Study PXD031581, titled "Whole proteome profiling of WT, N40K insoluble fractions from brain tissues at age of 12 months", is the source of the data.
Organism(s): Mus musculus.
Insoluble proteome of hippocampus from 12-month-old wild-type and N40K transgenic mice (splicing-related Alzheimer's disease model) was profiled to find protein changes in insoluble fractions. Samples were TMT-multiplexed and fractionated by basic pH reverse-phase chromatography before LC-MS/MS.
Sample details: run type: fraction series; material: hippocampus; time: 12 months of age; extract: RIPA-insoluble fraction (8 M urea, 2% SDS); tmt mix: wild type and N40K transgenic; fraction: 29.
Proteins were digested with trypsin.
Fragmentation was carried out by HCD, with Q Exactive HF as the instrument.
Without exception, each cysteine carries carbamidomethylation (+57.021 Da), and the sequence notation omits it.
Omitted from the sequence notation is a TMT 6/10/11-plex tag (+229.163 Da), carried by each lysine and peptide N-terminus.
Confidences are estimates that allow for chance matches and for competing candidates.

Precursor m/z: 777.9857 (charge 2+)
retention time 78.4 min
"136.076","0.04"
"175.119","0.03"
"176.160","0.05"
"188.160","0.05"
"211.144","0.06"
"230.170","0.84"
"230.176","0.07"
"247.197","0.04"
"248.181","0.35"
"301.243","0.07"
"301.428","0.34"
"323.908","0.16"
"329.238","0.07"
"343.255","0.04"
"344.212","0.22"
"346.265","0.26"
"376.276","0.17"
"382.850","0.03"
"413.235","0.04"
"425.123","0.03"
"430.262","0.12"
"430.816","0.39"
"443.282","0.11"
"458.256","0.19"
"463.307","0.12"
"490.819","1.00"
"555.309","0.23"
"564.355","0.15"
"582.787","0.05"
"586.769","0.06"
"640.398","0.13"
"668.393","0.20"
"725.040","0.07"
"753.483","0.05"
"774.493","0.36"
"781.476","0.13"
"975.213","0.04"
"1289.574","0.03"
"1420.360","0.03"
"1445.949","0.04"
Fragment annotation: 376.276 y1 | 463.307 y2 | 564.355 y3 | 774.493 y5 | 344.212 b1 | 458.256 b2 | 555.309 b3 | 668.393 b4 | 781.476 b5 | 430.262 a2 | 640.398 a4 | 753.483 a5 | 230.170 intact tag
Proposed sequence: NNPLLPLTSK [99%]
Mods: only the fixed ones
Molecular formula: C65[13C]8H125N15[15N]2O19
Calculated mass: 1553.9547 Da
Precursor mass error: +1.4 ppm
Bond coverage: 8 of 9
From protein: X-linked interleukin-1 receptor accessory protein-like 2 (Il1rapl2, Q9ERS6)
Organism: Mus musculus